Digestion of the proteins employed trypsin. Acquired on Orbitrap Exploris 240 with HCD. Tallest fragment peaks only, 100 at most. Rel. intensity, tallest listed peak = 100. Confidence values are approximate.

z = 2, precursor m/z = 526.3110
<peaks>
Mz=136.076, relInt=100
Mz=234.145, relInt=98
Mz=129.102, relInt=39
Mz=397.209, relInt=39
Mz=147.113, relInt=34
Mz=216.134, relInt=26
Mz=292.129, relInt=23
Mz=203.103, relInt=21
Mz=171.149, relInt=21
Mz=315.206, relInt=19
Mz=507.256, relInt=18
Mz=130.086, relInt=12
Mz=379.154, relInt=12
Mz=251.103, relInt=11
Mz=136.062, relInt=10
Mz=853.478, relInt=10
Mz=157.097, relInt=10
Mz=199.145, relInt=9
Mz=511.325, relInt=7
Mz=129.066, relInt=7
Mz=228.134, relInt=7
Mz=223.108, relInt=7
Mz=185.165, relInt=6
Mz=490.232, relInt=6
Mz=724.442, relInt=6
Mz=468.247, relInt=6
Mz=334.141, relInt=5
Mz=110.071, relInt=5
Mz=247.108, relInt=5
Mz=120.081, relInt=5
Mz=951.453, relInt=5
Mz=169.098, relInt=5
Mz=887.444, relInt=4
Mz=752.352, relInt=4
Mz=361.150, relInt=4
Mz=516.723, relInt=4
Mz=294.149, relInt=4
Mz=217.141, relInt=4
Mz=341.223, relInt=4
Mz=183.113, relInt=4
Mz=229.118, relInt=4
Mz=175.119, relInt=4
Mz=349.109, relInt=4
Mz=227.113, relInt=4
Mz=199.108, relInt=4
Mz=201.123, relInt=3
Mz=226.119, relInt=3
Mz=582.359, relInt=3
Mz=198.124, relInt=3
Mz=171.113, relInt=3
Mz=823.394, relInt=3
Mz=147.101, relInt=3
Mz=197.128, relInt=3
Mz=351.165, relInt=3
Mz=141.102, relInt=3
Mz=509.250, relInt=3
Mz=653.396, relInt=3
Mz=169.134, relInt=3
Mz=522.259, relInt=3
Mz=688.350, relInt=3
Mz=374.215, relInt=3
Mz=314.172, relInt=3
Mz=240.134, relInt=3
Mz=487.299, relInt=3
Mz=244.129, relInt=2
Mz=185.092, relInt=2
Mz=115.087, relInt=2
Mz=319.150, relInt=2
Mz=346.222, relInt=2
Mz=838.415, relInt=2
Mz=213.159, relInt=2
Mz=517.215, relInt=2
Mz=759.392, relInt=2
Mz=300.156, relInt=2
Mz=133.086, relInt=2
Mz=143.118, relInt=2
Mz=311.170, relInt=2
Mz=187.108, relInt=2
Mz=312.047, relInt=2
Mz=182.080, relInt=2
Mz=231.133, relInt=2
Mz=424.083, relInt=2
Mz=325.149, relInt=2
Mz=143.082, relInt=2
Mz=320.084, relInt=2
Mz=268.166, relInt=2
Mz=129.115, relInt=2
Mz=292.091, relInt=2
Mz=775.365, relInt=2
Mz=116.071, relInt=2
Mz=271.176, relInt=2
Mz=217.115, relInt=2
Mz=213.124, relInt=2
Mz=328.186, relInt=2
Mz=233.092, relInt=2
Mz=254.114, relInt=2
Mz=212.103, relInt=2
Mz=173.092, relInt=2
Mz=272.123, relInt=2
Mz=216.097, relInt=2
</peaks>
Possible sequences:
#1 VVEAAAPVPAK 99%
Monoisotopic mass: 1050.6073 Da
Bond coverage: 7 of 10
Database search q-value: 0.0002
Ion assignments:
147.113: y1
315.206: y3
511.325: y5
582.359: y6
653.396: y7
724.442: y8
853.478: y9
199.145: b2
328.186: b3
129.102: y1-H2O
130.086: y1-NH3
201.123: y2-NH3
171.149: a2